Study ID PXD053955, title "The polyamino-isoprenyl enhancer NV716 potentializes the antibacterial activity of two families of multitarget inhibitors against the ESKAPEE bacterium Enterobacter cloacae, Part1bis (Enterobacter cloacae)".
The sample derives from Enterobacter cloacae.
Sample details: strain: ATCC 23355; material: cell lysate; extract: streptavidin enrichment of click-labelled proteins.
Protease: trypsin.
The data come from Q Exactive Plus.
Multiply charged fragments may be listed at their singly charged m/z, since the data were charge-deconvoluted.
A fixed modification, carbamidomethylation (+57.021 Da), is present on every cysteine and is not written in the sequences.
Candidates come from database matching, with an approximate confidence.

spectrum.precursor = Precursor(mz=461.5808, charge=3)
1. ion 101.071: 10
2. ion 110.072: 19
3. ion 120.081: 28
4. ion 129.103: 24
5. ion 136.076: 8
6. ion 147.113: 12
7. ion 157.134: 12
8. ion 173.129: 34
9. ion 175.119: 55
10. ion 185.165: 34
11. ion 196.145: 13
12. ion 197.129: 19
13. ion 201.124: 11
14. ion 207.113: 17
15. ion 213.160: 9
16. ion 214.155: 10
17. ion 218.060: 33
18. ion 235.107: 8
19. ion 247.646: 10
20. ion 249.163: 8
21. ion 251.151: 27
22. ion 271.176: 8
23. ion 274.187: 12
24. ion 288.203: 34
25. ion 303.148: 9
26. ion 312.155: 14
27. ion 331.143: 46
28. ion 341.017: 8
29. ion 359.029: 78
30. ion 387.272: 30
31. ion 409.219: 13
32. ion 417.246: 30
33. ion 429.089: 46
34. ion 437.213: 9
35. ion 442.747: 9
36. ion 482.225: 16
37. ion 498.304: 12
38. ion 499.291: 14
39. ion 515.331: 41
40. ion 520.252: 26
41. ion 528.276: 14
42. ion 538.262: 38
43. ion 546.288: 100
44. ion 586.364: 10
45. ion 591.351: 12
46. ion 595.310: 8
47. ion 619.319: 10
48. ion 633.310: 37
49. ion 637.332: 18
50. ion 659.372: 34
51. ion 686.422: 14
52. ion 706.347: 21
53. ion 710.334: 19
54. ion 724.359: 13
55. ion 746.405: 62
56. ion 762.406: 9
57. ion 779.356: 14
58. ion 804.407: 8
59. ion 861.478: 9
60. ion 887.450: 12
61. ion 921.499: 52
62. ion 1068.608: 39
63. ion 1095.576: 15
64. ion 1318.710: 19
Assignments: immonium H 110.07; y1 175.12; b2 251.15; y2-17 271.18; y2 288.20; a4 409.22; y3 417.25; b4 437.21; b5-18 520.25; y4-18 528.28; b5 538.26; y4 546.29; b6-18 619.32; b6 637.33; y5 659.37; b7-18 706.35; b7 724.36; y6 746.41
Top candidate: LHGETVSLEELR, firm
Modifications: none; Molecular formula: C59H99N17O21; Calculated mass: 1381.7201 Da; Error: +0.3 ppm; Cleavages seen: 9 of 11; Protein: Glutamate racemase (murI, A0ABD0BIX1); Position in protein: 173-184; Precursor neutral mass: 1381.721 Da